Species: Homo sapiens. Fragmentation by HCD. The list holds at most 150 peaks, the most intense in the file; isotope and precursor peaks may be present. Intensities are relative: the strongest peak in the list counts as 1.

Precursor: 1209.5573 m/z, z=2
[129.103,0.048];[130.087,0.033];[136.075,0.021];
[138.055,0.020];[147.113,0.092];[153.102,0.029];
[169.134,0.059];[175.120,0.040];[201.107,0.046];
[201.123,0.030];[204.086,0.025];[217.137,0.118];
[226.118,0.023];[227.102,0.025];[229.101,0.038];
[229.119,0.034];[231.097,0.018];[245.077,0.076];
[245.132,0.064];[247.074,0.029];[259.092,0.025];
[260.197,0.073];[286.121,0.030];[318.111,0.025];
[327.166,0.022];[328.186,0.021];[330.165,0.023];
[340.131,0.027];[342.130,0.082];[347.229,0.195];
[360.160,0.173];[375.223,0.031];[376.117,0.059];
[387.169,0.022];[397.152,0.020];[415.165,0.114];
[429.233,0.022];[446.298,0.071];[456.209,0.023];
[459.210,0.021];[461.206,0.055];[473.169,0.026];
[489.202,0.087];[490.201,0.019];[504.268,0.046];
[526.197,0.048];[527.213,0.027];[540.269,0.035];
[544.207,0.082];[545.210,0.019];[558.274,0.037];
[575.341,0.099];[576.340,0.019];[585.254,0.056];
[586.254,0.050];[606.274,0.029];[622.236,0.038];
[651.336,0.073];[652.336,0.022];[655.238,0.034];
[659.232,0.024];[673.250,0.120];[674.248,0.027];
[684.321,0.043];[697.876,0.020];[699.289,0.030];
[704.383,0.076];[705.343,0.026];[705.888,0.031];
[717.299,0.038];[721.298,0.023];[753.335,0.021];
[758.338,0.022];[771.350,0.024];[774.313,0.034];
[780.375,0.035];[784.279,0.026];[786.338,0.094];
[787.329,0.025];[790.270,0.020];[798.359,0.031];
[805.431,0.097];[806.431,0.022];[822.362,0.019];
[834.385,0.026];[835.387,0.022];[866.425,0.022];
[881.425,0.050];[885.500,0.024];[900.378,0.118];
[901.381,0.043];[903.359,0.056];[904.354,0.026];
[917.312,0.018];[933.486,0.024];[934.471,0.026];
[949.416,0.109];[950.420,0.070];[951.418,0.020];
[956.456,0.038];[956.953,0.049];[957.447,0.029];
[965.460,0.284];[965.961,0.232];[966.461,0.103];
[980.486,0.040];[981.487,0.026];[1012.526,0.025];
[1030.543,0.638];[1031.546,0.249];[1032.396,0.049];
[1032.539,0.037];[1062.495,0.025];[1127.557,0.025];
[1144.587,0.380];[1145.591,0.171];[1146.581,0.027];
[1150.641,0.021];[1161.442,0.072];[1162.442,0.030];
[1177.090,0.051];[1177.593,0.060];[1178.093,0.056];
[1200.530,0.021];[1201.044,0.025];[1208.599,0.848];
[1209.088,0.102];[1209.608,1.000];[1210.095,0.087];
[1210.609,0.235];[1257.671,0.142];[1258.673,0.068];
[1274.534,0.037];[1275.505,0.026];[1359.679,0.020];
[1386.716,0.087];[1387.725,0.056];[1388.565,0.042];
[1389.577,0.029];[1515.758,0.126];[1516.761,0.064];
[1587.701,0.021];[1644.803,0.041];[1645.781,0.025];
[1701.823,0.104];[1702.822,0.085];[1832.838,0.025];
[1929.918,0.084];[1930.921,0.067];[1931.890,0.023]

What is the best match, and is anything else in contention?
IMDEPMGEEEINPQTEEVSIK (high)

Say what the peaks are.
129.103: y1-H2O, 130.087: y1-NH3, 147.113: y1, 201.107: int(PM-CO), 201.123: int(SI), 217.137: a2, 226.118: int(PQ), 227.102: int(EP), 229.101: int(PM), 229.119: int(EV), 231.097: int(TE), 245.077: int(DE), 245.132: b2, 247.074: int(MD), 259.092: int(EE), 260.197: y2, 286.121: int(PMG), 318.111: int(MGE), 327.166: int(PQT), 342.130: int(DEP), 347.229: y3, 360.160: b3, 376.117: int(MDE), 415.165: int(EPMG), 429.233: int(EVSI), 446.298: y4, 456.209: int(PQTE), 459.210: int(TEEV), 461.206: a4, 473.169: int(MDEP), 489.202: b4, 490.201: b4 iso1, 544.207: int(PMGEE), 545.210: int(PMGEE) iso1, 575.341: y5, 576.340: y5 iso1, 585.254: int(PQTEE), 673.250: int(PMGEEE), 674.248: int(PMGEEE) iso1, 684.321: int(PQTEEV), 699.289: b6-H2O, 704.383: y6, 717.299: b6, 774.313: b7, 805.431: y7, 806.431: y7 iso1, 903.359: b8, 904.354: b8 iso1, 933.486: y8, 956.456: y17-H2O²⁺, 956.953: y17-NH3²⁺, 957.447: y17-NH3²⁺ iso1, 965.460: y17²⁺, 965.961: y17²⁺ iso1, 966.461: y17²⁺ iso2, 1012.526: y9-H2O, 1030.543: y9, 1031.546: y9 iso1, 1032.396: b9, 1127.557: y10-NH3, 1144.587: y10, 1145.591: y10 iso1, 1161.442: b10, 1162.442: b10 iso1, 1257.671: y11, 1258.673: y11 iso1, 1274.534: b11, 1386.716: y12, 1387.725: y12 iso1, 1388.565: b12, 1389.577: b12 iso1, 1515.758: y13, 1516.761: y13 iso1, 1644.803: y14, 1701.823: y15, 1702.822: y15 iso1, 1929.918: y17, 1930.921: y17 iso1

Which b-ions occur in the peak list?
b2, b3, b4, b6, b7, b8, b9, b10, b11 and b12.

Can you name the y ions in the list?
y1, y2, y3, y4, y5, y6, y7, y8, y9, y10, y11, y12, y13, y14, y15 and y17.